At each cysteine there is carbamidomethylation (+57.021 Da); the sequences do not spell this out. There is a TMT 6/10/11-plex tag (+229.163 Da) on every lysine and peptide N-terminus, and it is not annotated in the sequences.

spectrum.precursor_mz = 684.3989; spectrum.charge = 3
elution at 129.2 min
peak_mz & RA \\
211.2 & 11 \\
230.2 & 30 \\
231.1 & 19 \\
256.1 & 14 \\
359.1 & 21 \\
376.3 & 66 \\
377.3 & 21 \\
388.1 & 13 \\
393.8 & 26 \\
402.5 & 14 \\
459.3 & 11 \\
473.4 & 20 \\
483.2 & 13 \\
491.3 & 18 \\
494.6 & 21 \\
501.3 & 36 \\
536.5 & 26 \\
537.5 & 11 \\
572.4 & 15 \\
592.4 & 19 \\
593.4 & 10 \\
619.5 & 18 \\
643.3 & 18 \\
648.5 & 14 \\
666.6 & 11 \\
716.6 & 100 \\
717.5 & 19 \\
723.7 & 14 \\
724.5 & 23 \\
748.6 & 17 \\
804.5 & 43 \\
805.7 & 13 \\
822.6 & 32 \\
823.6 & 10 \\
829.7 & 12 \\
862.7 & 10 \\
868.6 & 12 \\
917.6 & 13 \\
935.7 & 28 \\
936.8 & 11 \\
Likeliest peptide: SALFSSLLSSLPQDK, probability 0.99
Modified residues: only the fixed ones
Molecular formula: C87[13C]8H157N19[15N]2O28
Monoisotopic mass: 2050.1716 Da
Intensity explained: 59%
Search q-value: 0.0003
Protein match: Beta/gamma crystallin domain-containing protein 1 (CRYBG1, Q9Y4K1)
Measured neutral mass: 2050.175 Da
Ions assigned: 376.3 [y1] | 491.3 [y2] | 619.5 [y3] | 716.6 [y4] | 359.1 [y4^2] | 829.7 [y5] | 388.1 [b2] | 501.3 [b3] | 648.5 [b4] | 822.6 [b6] | 935.7 [b7] | 804.5 [b6-H2O] | 917.6 [b7-H2O] | 473.4 [a3 or y2-H2O] | 377.3 [y1 13C] | 717.5 [y4 13C] | 805.7 [b6-H2O 13C] | 823.6 [b6 13C] | 936.8 [b7 13C]

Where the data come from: The specimen is from Homo sapiens. Protease: trypsin. Instrument: Orbitrap Fusion, HCD. Fragments were measured at unit resolution, so match them within 0.5 m/z.